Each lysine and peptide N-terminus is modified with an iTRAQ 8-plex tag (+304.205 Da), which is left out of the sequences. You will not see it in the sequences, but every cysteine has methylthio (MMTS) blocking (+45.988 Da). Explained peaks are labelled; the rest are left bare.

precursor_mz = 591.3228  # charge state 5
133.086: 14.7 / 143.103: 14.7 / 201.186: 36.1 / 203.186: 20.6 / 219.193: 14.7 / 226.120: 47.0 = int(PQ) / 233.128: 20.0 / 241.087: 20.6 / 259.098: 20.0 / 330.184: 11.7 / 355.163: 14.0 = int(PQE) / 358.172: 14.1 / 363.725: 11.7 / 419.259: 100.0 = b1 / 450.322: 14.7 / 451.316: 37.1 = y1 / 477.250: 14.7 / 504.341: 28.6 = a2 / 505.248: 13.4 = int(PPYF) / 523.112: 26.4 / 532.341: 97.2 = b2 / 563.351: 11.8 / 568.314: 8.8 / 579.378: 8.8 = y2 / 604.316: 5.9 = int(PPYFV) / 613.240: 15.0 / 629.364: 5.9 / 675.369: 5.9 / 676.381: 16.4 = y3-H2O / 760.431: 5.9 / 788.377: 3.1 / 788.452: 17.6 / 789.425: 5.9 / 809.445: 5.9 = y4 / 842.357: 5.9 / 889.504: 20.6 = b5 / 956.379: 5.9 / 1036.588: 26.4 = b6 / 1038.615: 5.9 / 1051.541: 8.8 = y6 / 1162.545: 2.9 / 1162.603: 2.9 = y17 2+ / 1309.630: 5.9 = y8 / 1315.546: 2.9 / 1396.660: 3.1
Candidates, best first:
1) NIPPYFVALVPQEEELDDQK: 99%
Modifications: only the fixed ones | Monoisotopic mass: 2951.5742 Da | Cleavages seen: 10 of 19 | Source protein: X-ray repair cross-complementing protein 6 (XRCC6, P12956) | Order not shown by the fragments: P4-Y5, V7-Q12, E15-L16

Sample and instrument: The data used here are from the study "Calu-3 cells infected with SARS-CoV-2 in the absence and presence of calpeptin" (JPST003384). Sample from Homo sapiens. Sample details: strain: Calu-3; material: cells. Protease used: trypsin. Instrument = TripleTOF 5600.